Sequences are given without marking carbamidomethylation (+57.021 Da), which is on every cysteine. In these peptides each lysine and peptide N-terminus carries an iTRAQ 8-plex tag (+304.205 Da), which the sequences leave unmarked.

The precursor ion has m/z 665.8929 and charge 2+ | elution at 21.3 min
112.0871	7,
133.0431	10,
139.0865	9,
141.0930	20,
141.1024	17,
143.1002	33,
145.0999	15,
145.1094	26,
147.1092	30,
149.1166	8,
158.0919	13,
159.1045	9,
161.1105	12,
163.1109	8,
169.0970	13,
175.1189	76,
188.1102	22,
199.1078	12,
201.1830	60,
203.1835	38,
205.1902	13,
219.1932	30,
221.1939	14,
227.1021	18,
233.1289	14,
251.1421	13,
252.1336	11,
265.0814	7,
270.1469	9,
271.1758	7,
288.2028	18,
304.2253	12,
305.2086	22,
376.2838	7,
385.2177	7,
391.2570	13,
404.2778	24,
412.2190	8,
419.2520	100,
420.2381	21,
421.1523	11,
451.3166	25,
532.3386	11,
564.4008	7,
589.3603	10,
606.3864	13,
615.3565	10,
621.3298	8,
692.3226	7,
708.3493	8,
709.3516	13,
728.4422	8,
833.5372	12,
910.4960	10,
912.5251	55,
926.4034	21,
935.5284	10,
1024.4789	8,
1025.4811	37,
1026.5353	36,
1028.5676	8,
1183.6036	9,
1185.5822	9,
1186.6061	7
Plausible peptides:
- NPSINVNIR | fairly confident
Modified residues: only the fixed ones; Molecular formula: C50[13C]7H99N18[15N]O17; Error: +3.1 ppm; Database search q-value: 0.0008; Protein match: Ycf34 family protein (ycf34, B0JX53); Residues: 38-46; Species: Microcystis aeruginosa
Labelled peaks:
112.0871	7 immonium R-NH3,
133.0431	10 ?,
139.0865	9 ?,
141.0930	20 ?,
141.1024	17 ?,
143.1002	33 ?,
145.0999	15 ?,
145.1094	26 ?,
147.1092	30 ?,
149.1166	8 ?,
158.0919	13 y1-NH3,
159.1045	9 ?,
161.1105	12 ?,
163.1109	8 ?,
169.0970	13 ?,
175.1189	76 y1,
188.1102	22 ?,
199.1078	12 ?,
201.1830	60 ?,
203.1835	38 ?,
205.1902	13 ?,
219.1932	30 ?,
221.1939	14 ?,
227.1021	18 ?,
233.1289	14 ?,
251.1421	13 ?,
252.1336	11 ?,
265.0814	7 ?,
270.1469	9 ?,
271.1758	7 y2-NH3,
288.2028	18 y2,
304.2253	12 ?,
305.2086	22 ?,
376.2838	7 ?,
385.2177	7 y3-NH3,
391.2570	13 a1,
404.2778	24 ?,
412.2190	8 int PSIN,
419.2520	100 b1,
420.2381	21 ?,
421.1523	11 ?,
451.3166	25 ?,
532.3386	11 ?,
564.4008	7 ?,
589.3603	10 ?,
606.3864	13 ?,
615.3565	10 y5,
621.3298	8 ?,
692.3226	7 ?,
708.3493	8 ?,
709.3516	13 ?,
728.4422	8 y6,
833.5372	12 ?,
910.4960	10 ?,
912.5251	55 y8,
926.4034	21 ?,
935.5284	10 ?,
1024.4789	8 ?,
1025.4811	37 ?,
1026.5353	36 ?,
1028.5676	8 ?,
1183.6036	9 ?,
1185.5822	9 ?,
1186.6061	7 ?

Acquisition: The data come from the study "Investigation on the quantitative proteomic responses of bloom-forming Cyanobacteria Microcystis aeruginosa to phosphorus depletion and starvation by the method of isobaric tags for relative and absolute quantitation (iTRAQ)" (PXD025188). Sample origin: Microcystis aeruginosa. The study asks how phosphorus limitation changes the proteome of the bloom-forming cyanobacterium Microcystis aeruginosa FACHB-905 and its microcystin production. Cultures were grown for 7 days at 5.4, 0.054 or 0 mg/L phosphorus, and biological replicates were combined in one 8-plex iTRAQ experiment. The runs are the 15 SCX fractions of that single labelled mixture. Recorded for this sample: strain: FACHB-905; material: cells; medium: BG-11 with varied phosphorus; time: 7 days; mixed conditions: phosphorus 5.4 mg/L (2 replicates), 0.054 mg/L (3 replicates), 0 mg/L (3 replicates); fraction: SCX fraction 5. Protease used: trypsin. Spectra were acquired by HCD fragmentation; the instrument was Q Exactive HF.